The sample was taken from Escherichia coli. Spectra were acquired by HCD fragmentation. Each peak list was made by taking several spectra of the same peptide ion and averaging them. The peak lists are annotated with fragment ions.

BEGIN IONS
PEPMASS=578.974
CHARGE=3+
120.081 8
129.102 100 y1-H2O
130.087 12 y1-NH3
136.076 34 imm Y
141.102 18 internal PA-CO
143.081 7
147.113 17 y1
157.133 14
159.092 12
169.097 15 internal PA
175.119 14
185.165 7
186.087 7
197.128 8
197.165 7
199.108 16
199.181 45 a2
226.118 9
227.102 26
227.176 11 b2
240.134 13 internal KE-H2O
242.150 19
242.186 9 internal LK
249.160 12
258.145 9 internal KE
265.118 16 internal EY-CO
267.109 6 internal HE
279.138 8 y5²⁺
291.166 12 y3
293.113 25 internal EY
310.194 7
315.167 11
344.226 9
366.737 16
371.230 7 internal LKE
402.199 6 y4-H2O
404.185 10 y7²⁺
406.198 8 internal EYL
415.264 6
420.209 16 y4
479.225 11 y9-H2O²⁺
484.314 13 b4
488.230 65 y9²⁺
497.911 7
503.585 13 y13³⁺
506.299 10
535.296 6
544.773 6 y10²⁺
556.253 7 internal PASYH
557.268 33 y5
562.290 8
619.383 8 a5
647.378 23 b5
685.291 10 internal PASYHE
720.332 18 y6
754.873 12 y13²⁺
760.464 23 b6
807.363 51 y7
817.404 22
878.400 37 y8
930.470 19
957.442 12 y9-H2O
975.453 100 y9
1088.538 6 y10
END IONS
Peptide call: LLKEYLPASYHEGSK, probability 0.99
Modified residues: none; Share of listed intensity explained: 75%; Bond coverage: 11 of 14; Protein match: Bifunctional aldehyde-alcohol dehydrogenase AdhE (adhE, P0A9Q7); Protein positions: 681-695; Species: Escherichia coli